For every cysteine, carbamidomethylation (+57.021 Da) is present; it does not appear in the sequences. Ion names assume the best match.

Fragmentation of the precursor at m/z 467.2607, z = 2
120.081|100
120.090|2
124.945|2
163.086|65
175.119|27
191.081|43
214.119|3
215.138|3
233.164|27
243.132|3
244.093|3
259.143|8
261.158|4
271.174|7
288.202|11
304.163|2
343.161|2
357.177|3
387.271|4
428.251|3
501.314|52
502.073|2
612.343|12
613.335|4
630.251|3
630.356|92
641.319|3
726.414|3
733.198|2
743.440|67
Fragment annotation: 175.119 [y1]; 743.440 [y6]; 191.081 [b1]; 304.163 [b2]; 630.356 [b5]; 726.414 [y6-17]; 612.343 [b5-18]; 613.335 [b5-17]; 163.086 [a1]; 214.119 [NV internal]; 215.138 [IE-28 internal]; 243.132 [IE internal]; 120.081 [imm. F]
Proposed peptide: [Carbamyl]-FLNVIER (0.85) / other (0.15)
Chemical formula: C42H68N12O12
Precursor error: -1.2 ppm
Share of listed intensity explained: 75%
Protein match: Lysine-specific demethylase 4B (KDM4B, O94953)
Residues: 829-835
Neutral mass: 932.507 Da

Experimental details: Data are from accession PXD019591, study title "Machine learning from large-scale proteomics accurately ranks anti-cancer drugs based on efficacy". Organism of origin: Homo sapiens. Proteolysis: trypsin. The peptide ions were fragmented by HCD; the mass spectrometer was Q Exactive Plus.